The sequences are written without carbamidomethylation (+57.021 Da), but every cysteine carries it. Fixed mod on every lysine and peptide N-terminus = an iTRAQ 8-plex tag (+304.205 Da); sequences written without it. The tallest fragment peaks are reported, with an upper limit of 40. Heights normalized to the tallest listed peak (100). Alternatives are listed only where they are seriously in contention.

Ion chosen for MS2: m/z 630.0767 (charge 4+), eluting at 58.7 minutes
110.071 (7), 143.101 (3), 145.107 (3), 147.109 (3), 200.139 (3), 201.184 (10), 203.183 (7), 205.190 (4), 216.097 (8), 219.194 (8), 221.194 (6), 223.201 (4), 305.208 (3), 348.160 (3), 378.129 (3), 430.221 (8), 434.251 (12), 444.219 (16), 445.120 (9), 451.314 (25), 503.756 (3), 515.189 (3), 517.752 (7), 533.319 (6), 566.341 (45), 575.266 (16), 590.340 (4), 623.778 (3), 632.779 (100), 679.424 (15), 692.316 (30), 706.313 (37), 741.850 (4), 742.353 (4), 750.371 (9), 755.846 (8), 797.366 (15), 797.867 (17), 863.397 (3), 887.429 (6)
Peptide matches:
1. EVGCHFDDFVTNLIDK (very strong, 99%)
Modifications: only the fixed ones
Formula: C98[13C]14H173N27[15N]2O34S
Error: -2.1 ppm
Intensity explained: 77%
Cleavages seen: 14 of 15
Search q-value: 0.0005
Source protein: Sterol O-acyltransferase 1 (Soat1, O70536)
Protein positions: 63-78
Precursor neutral mass: 2516.278 Da
Assignments:
632.779: b8++
566.341: y2
706.313: b9++
451.314: y1
797.867: b11-H2O++ M+1
575.266: b7++
444.219: b5++
679.424: y3
797.366: b11-H2O++
434.251: b1
750.371: b4
755.846: b10++
216.097: int TN
110.071: immonium H
517.752: b6++
887.429: b5
533.319: b2
590.340: b3
623.778: b8-H2O++
863.397: b12++
305.208: cleaved tag
378.129: int FDD
515.189: int HFDD

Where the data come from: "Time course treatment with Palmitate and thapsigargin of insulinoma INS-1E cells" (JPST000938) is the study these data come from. The material is from Rattus rattus. Recorded for this sample: material: INS-1E insulinoma cells; strain: INS-1E. Protease: trypsin. The peptide ions were fragmented by HCD; the mass spectrometer was LTQ Orbitrap Velos.